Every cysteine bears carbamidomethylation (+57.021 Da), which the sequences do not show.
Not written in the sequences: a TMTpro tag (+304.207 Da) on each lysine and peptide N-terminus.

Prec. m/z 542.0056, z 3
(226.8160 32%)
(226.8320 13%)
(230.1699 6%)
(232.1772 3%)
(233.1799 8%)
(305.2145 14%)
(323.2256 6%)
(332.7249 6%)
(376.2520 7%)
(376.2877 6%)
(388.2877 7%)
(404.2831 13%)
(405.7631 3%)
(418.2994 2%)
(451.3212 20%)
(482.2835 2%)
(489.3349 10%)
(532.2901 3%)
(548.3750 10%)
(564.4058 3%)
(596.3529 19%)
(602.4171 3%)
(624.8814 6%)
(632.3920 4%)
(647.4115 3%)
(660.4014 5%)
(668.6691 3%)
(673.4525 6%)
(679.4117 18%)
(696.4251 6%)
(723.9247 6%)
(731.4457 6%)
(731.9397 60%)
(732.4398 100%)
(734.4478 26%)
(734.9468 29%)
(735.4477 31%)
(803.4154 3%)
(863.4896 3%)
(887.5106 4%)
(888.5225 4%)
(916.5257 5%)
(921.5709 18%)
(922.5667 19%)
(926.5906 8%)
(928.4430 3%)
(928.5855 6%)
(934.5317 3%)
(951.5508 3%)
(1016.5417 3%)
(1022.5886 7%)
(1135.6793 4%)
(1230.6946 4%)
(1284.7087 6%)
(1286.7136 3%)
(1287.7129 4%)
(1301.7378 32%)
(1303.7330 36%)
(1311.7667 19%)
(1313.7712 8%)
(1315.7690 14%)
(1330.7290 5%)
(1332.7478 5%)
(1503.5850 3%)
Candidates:
1. ALIAASEGRK	0.90
PTMs: only the fixed ones
Intensity explained: 13%
Bond coverage: 6 of 9
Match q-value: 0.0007
Species: Bdellovibrio bacteriovorus
Precursor neutral mass: 1622.995 Da
Peaks accounted for:
ion	m/z
y1 +K	451.3212
y3^2 +GR	332.7249
y6 +ASE	951.5508
y7 +A	1022.5886
y8 +I	1135.6793
y9^2 +L	624.8814
b1 +A	376.2520
b2 +L	489.3349
b3 +I	602.4171
b4 +A	673.4525
y3-NH3	647.4115
y5-NH3	863.4896
y6-NH3	934.5317
whole tag	305.2145

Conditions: Sample origin: Bdellovibrio bacteriovorus HD100. Proteolysis: trypsin. For these measurements the instrument was Orbitrap Fusion Lumos.